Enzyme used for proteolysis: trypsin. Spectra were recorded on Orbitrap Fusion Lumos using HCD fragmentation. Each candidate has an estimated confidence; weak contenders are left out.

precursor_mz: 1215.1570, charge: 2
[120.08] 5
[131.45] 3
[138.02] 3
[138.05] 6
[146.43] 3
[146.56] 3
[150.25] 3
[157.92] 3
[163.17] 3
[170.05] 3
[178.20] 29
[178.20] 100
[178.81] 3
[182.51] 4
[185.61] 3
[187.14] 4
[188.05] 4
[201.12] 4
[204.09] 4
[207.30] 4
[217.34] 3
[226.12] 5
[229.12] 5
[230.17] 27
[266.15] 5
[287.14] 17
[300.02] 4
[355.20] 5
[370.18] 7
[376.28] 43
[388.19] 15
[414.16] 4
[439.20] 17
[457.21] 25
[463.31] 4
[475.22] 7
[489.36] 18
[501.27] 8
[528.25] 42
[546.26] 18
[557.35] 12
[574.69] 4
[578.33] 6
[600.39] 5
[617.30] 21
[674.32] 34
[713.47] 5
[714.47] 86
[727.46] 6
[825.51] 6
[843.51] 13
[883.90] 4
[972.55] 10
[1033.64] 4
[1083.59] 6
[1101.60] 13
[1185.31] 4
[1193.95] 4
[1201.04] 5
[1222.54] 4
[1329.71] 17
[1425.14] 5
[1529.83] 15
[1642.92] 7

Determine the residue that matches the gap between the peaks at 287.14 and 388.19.
The observed gap, 101.05, agrees with the residue mass of threonine (T), 101.05.

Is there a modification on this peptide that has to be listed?
Yes, this peptide has acetylation on the N-terminus and a TMT 6/10/11-plex tag on K20.

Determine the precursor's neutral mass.
Mass (neutral) 2428.299 Da, computed as (m/z − 1.00728) × 2.

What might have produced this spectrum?
(ac)-MITSAAGIISLLDEEEPQLK(tmt)
P(correct): 99%

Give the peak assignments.
int(IS) (201.12), int(PQ) (226.12), int(LD) (229.12), whole tag (230.17), b2 (287.14), b3-H2O (370.18), y1 (376.28), b3 (388.19), b4-H2O (457.21), b4 (475.22), y2 (489.36), b5-H2O (528.25), b5 (546.26), y3-NH3 (600.39), b6 (617.30), b7 (674.32), y4 (714.47), y5-H2O (825.51), y5 (843.51), y6 (972.55), y7-H2O (1083.59), y7 (1101.60), y9 (1329.71), y11 (1529.83), y12 (1642.92)

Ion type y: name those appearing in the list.
y1, y2, y4, y5, y6, y7, y9, y11 and y12.

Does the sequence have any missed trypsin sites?
Count: 0.

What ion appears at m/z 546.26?
The signal at m/z 546.26 is annotated b5: the first 5 residues (MITSA), charge 1+.

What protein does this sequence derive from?
26S proteasome non-ATPase regulatory subunit 1 (Psmd1, Q3TXS7), residues 1 to 20.